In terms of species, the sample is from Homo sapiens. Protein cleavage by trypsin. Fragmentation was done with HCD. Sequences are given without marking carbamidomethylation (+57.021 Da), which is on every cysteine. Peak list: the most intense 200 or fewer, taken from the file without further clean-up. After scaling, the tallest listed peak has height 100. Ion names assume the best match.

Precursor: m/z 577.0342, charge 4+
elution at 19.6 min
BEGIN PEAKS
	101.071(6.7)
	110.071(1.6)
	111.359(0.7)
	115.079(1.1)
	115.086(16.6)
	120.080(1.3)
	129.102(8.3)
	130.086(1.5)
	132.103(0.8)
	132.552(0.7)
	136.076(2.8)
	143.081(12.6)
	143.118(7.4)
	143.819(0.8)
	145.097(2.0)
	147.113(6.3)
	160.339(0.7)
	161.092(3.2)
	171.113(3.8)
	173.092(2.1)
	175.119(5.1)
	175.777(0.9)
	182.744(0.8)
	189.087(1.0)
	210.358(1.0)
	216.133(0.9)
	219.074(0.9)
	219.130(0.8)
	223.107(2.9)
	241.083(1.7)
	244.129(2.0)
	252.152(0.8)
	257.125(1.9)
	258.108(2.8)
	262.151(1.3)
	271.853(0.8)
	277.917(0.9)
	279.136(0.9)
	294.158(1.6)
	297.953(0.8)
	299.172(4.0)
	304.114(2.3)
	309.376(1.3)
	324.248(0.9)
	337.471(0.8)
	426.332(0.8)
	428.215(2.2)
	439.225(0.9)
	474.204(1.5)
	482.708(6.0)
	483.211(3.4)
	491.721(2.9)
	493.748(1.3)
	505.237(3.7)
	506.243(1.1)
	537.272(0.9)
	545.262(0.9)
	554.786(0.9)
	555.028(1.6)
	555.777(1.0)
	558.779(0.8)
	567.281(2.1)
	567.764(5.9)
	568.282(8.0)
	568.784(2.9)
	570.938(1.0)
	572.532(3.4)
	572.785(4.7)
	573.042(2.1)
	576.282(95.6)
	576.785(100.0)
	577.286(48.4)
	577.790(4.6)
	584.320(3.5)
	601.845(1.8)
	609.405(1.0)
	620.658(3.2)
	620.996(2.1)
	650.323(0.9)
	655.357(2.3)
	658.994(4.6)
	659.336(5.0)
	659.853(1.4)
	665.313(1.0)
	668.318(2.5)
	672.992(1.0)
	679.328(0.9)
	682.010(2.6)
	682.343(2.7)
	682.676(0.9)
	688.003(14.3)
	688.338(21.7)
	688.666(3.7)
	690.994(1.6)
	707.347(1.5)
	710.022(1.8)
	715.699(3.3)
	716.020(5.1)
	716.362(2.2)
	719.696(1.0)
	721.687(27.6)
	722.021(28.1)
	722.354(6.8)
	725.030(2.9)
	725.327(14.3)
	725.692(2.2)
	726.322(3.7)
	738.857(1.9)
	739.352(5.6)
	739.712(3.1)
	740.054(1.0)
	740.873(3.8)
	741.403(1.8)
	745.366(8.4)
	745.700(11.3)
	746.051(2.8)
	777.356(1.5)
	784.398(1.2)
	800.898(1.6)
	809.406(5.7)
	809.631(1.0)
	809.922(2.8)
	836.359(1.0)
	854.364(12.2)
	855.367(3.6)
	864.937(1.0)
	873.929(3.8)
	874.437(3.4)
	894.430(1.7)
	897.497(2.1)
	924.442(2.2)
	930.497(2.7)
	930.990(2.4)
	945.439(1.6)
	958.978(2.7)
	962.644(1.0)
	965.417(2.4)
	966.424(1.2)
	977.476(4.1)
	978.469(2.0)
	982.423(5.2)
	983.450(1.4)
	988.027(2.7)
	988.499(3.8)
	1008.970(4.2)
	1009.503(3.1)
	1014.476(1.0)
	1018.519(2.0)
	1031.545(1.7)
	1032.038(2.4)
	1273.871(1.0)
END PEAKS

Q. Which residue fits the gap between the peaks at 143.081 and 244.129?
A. The distance between the peaks is 101.048, which fits the residue mass of threonine (T), 101.048.

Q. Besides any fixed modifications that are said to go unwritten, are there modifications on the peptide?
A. No, none.

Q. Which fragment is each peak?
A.
* 110.07 = H immonium
* 115.09 = a2
* 120.08 = F immonium
* 129.10 = y1-H2O
* 130.09 = y1-NH3
* 136.08 = Y immonium
* 143.08 = b2
* 147.11 = y1
* 216.13 = a3
* 244.13 = b3
* 304.11 = internal TSD
* 572.53 = prec-H2O^4
* 572.79 = prec-H2O^4 isotope
* 658.99 = y15^3
* 688.00 = y16^3
* 688.34 = y16^3 isotope
* 688.67 = y16^3 2nd isotope
* 721.69 = y17^3
* 722.02 = y17^3 isotope
* 722.35 = y17^3 2nd isotope
* 745.37 = y18^3
* 745.70 = y18^3 isotope
* 800.90 = y12-NH3^2
* 809.41 = y12^2
* 873.93 = y13^2
* 874.44 = y13^2 isotope

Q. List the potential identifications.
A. AATSDLEHYDKTRHEEFKK
ID confidence: 99%
Next best: n/a